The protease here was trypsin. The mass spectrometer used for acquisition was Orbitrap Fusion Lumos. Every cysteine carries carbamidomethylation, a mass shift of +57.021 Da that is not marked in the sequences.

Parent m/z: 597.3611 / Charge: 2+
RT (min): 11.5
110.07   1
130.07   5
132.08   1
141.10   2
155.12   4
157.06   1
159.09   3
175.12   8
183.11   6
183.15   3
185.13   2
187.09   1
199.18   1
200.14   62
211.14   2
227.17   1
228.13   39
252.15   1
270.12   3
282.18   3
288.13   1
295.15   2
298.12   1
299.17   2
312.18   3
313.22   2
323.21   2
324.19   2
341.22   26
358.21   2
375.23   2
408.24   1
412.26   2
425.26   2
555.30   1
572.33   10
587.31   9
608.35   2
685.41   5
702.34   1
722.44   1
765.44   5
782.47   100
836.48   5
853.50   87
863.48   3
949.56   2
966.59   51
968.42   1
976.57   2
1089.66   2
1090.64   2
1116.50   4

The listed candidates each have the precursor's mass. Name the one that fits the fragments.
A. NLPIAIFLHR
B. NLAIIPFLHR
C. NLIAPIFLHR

(C)
Looking at matched b and y ions, we get 7 for A, 9 for B and 11 for C.

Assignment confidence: 99%
Peak assignments:
mz,ion
175.12,y1
312.18,y2
425.26,y3
572.33,y4
685.41,y5
782.47,y6
853.50,y7
966.59,y8
228.13,b2
341.22,b3
412.26,b4
295.15,y2-17
408.24,y3-17
555.30,y4-17
765.44,y6-17
836.48,y7-17
949.56,y8-17
323.21,b3-18
324.19,b3-17
200.14,a2
313.22,a3
183.15,internal PI-28
185.13,internal IA
199.18,internal LI-28
211.14,internal PI
227.17,internal LI
282.18,internal IAP
358.21,internal PIF
608.35,internal PIFLH
110.07,immonium H